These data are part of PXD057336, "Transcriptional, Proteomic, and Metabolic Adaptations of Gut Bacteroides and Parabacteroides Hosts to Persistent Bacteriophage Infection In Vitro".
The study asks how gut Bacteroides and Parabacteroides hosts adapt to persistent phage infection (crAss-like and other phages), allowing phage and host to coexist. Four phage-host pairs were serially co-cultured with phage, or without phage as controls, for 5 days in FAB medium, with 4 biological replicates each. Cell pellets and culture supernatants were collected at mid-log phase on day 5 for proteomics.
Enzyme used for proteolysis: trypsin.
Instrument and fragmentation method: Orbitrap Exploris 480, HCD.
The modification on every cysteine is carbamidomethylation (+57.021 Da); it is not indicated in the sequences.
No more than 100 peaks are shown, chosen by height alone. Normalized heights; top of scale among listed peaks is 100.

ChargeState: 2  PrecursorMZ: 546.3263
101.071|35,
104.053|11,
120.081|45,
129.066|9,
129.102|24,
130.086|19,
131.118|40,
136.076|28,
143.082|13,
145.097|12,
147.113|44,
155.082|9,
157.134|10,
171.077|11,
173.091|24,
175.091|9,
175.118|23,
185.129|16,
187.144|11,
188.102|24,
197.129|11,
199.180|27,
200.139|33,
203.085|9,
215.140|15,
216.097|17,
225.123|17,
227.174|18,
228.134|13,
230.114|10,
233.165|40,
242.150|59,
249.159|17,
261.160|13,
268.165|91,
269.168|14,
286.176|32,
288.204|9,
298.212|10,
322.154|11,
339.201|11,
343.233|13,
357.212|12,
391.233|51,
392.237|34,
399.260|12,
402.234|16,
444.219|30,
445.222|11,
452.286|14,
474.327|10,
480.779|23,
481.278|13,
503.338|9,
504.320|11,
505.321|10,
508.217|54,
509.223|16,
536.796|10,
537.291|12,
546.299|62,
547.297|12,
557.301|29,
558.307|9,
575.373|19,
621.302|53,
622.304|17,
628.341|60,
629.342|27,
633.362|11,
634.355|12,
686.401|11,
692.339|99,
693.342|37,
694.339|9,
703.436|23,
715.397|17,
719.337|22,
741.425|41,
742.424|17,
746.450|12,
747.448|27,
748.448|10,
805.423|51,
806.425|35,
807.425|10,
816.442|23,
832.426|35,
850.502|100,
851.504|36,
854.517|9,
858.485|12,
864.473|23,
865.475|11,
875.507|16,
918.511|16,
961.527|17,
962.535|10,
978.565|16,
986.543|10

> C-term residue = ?
The residue is lysine (K).

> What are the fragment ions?
101.07 [Imm-Q] | 120.08 [Imm-F] | 129.10 [y1-H2O] | 130.09 [y1-NH3] | 147.11 [y1] | 225.12 [b2-NH3] | 242.15 [b2] | 474.33 [y4] | 480.78 [y8-H2O 2+] | 481.28 [y8-H2O 2+ M+1] | 575.37 [y5] | 686.40 [y6-NH3] | 703.44 [y6] | 850.50 [y7] | 851.50 [y7 M+1] | 961.53 [y8-NH3] | 962.54 [y8-NH3 M+1] | 978.57 [y8]

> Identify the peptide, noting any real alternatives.
IQFQTTLLK
ID confidence: 0.99
Further peaks fit a co-eluting peptide: ATILALGEM[Oxidation]R/2 at m/z 545.80, with 173.09 [b2] | 175.12 [y1] | 286.18 [b3] | 322.15 [y2] | 399.26 [b4] | 508.22 [y4] | 621.30 [y5] | 692.34 [y6] | 805.42 [y7] | 918.51 [y8]